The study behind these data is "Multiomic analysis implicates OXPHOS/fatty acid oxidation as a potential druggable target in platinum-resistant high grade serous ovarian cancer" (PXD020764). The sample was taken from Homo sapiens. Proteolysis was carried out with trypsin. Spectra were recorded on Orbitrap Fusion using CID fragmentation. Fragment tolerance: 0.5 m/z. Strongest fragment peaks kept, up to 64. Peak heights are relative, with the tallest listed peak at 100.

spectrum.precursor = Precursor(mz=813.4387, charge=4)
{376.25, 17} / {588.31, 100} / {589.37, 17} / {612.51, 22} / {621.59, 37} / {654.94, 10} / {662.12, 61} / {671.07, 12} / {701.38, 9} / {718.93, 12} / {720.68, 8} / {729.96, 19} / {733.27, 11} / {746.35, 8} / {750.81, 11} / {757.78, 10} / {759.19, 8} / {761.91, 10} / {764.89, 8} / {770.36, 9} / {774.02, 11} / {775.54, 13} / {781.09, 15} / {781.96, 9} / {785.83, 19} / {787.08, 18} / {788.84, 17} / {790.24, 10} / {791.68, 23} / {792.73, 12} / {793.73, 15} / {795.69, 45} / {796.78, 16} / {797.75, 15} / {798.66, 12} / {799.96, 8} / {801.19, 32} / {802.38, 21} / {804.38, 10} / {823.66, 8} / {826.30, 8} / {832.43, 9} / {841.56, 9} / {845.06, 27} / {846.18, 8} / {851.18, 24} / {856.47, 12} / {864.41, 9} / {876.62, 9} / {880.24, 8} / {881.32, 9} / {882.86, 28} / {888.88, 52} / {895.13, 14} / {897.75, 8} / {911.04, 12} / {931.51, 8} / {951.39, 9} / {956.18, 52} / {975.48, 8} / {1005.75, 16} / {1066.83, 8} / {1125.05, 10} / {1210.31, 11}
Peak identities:
376.25  y1
588.31  y3
589.37  y3 13C
621.59  b10++
701.38  y4
785.83  b13++
832.43  y5
856.47  b6
956.18  y14++
1005.75  y15++
1066.83  b18-H2O++
1125.05  b19++
1210.31  b20++
Best match: [TMT6plex]-EILVGDVGQTVDDPYATFVK[Acetyl]MLPDK[TMT6plex]
Confidence: 0.90
Modifications: a TMT 6/10/11-plex tag on the N-terminus, acetylation on K20 and a TMT 6/10/11-plex tag on K25; Chemical formula: C142[13C]8H238N30[15N]2O45S; Calculated mass: 3249.7249 Da; Error: +0.3 ppm; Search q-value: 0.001; Protein match: Cofilin-1 (CFL1, P23528); Protein positions: 54-78; Protein's organism: Homo sapiens; Residues the ladder does not order: E1-D6, V7-T10, P14-V19, P23-D24